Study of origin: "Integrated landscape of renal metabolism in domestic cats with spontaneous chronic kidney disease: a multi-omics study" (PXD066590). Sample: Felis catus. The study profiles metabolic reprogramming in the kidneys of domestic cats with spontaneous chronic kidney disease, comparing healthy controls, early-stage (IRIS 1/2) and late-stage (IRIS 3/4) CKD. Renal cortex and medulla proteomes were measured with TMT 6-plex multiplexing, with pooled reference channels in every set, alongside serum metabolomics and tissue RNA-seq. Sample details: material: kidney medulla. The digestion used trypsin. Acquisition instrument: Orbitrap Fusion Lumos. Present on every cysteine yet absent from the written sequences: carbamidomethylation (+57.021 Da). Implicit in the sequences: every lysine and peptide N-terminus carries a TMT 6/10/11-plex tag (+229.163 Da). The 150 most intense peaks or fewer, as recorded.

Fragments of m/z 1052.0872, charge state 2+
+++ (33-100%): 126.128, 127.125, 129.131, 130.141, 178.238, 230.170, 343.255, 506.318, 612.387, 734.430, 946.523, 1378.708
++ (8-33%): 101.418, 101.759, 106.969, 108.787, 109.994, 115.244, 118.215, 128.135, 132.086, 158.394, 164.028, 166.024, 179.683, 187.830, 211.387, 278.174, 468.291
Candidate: LYIDETVNSNIPINLR
Conf.: good, 90%
Modified residues: only the fixed ones
Molecular formula: C91[13C]4H156N23[15N]O29
Mass error: +1.1 ppm
Intensity explained: 52%
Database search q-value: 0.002
Source protein: Fibrinogen beta chain (FGB, A0ABI7Z0Z5)
Taxon: Felis catus
Peak identities: 126.128 is tag reporter | 127.125 is tag reporter | 128.135 is tag reporter | 129.131 is tag reporter | 130.141 is tag reporter | 230.170 is whole tag | 343.255 is b1 | 506.318 is b2 | 612.387 is y5 | 734.430 is b4 | 1378.708 is b10